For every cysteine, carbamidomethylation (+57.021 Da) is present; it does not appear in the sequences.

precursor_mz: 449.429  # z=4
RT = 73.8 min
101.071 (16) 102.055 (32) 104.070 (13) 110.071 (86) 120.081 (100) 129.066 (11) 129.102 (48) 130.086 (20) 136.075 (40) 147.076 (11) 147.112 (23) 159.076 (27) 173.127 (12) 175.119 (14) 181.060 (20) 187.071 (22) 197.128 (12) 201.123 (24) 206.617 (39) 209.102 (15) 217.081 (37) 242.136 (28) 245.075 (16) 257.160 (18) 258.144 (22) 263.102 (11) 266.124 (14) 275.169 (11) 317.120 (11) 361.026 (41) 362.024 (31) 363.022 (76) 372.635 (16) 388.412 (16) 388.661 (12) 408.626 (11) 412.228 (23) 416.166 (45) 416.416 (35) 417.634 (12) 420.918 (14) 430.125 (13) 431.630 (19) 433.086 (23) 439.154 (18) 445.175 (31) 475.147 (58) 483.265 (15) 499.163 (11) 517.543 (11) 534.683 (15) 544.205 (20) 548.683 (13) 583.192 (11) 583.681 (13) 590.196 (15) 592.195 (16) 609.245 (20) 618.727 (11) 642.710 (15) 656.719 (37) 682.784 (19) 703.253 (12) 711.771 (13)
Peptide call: DEDAFFADYAEAHQK with a calcium ion in place of two protons (+37.947 Da) (unlocalised) (0.90)
Ion assignments: y1 +K 147.11 | y2 +Q 275.17 | y3 +H 412.23 | y3²⁺ 206.62 | y4 +A 483.27 | y4²⁺ 242.14 | y10²⁺ 609.25 | y11²⁺ +F 682.78 | y13³⁺ +DA 517.54 | y13⁴⁺ 388.41 | b2 +DE 245.08 | y1-H2O 129.10 | y1-NH3 130.09 | y2-H2O 257.16 | y2-NH3 258.14 | a2 217.08 | immonium Q 101.07 | immonium E 102.06 | immonium H 110.07 | immonium F 120.08 | immonium Y 136.08 | y13⁴⁺ M+1 388.66

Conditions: Organism(s): Marchantia polymorpha. The digest was prepared with trypsin. Acquisition details: instrument Q Exactive Plus, fragmentation HCD.